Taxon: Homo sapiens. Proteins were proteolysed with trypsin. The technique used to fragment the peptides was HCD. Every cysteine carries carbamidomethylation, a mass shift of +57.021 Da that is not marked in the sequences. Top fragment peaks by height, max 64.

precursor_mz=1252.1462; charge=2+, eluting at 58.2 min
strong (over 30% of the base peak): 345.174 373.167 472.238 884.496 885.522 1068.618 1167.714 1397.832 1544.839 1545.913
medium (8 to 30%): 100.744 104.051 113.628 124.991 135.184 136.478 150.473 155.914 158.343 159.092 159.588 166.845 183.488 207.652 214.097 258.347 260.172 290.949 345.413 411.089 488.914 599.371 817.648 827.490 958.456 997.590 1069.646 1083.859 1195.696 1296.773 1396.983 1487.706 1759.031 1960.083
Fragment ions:
y8: 827.490
y9 +G: 884.496
y10 +I: 997.590
y11 +A: 1068.618
y15: 1544.839
b2 +WW: 373.167
b3 +V: 472.238
b8: 958.456
b13-18: 1487.706
a2: 345.174
imm W: 159.092
Sequences that fit: {"WWVADSNVFTEVAIGPSVLNAAR as its M+1 isotope": "90%"}
Mods: none
Formula: C115H172N30O33
Share of listed intensity explained: 45%
Protein match: Isoleucine--tRNA ligase, mitochondrial (IARS2, Q9NSE4)